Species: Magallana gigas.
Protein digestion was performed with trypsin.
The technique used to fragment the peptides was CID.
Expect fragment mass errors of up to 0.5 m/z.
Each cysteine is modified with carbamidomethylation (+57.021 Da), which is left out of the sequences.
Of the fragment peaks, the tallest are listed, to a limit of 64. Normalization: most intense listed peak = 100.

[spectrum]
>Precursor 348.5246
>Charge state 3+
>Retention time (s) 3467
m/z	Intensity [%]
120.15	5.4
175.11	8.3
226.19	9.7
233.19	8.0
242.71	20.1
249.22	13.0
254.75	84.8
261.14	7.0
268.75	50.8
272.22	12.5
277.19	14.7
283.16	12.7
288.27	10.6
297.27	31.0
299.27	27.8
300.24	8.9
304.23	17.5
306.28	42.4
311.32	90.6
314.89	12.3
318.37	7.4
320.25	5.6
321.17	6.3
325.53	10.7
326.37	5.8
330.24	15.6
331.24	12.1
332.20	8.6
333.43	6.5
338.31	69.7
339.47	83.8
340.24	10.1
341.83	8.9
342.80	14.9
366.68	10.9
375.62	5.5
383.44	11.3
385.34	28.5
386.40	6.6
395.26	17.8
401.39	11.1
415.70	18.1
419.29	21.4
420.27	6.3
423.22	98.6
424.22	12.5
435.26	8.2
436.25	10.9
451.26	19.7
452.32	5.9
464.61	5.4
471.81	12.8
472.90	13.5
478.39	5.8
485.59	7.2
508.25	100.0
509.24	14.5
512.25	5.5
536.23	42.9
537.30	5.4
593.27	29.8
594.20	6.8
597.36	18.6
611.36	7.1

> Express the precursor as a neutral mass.
1042.552 Da; that is (m/z − 1.00728) times 3.

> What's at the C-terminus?
The residue is arginine (R).

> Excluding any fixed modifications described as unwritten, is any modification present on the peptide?
None to report.

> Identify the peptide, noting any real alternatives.
HEGVLGLYR
Est. probability: 0.99

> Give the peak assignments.
m/z 175.11: y1
m/z 338.31: y2
m/z 451.26: y3
m/z 508.25: y4
m/z 254.75: y4++
m/z 311.32: y5++
m/z 423.22: b4
m/z 536.23: b5
m/z 268.75: b5++
m/z 593.27: b6
m/z 297.27: b6++
m/z 435.26: b8++
m/z 320.25: y2-H2O
m/z 321.17: y2-NH3
m/z 288.27: b6-H2O++
m/z 342.80: p-H2O+++
m/z 424.22: b4 iso1
m/z 452.32: y3 iso1
m/z 509.24: y4 iso1
m/z 537.30: b5 iso1
m/z 594.20: b6 iso1

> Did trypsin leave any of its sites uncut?
No, none.

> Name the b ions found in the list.
b4, b5, b6 and b8.